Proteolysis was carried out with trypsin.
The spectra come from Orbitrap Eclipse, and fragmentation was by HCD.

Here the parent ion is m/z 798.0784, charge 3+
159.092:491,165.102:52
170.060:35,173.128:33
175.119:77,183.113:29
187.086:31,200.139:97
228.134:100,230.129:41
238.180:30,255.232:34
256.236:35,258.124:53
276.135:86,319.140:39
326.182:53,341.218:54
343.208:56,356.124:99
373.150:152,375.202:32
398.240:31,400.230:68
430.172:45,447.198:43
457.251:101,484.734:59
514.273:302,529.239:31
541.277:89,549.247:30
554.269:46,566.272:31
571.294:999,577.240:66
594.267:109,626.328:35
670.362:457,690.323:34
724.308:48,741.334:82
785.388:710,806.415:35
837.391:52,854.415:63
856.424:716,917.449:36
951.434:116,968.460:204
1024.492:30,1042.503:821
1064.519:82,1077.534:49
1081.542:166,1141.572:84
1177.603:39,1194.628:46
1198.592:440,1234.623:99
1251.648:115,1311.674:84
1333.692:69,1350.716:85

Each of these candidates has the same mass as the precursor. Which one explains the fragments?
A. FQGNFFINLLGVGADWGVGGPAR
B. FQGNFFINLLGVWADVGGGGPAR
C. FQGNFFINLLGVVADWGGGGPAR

The answer is FQGNFFINLLGVWADVGGGGPAR, option B. Totals of matched b and y ions: 19 for A, 23 for B and 20 for C.

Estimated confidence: 98%
Fragment matches: 159.09 W immonium, 175.12 y1, 200.14 int. IN-CO, 228.13 int. IN, 258.12 b2-H2O, 276.14 b2, 319.14 int. GNF, 326.18 y3-NH3, 341.22 int. INL, 343.21 y3, 373.15 int. WAD, 375.20 int. FIN, 398.24 int. NLLG, 400.23 y4, 430.17 b4-NH3, 447.20 b4, 457.25 y5, 514.27 y6, 554.27 y7-NH3, 566.27 a5, 571.29 y7, 577.24 b5-NH3, 594.27 b5, 670.36 y8, 724.31 b6-NH3, 741.33 b6, 785.39 y9, 837.39 b7-NH3, 854.42 b7, 856.42 y10, 951.43 b8-NH3, 968.46 b8, 1024.49 y11-H2O, 1042.50 y11, 1064.52 b9-NH3, 1081.54 b9, 1141.57 y12, 1177.60 b10-NH3, 1194.63 b10, 1198.59 y13, 1234.62 b11-NH3, 1251.65 b11, 1311.67 y14, 1333.69 b12-NH3, 1350.72 b12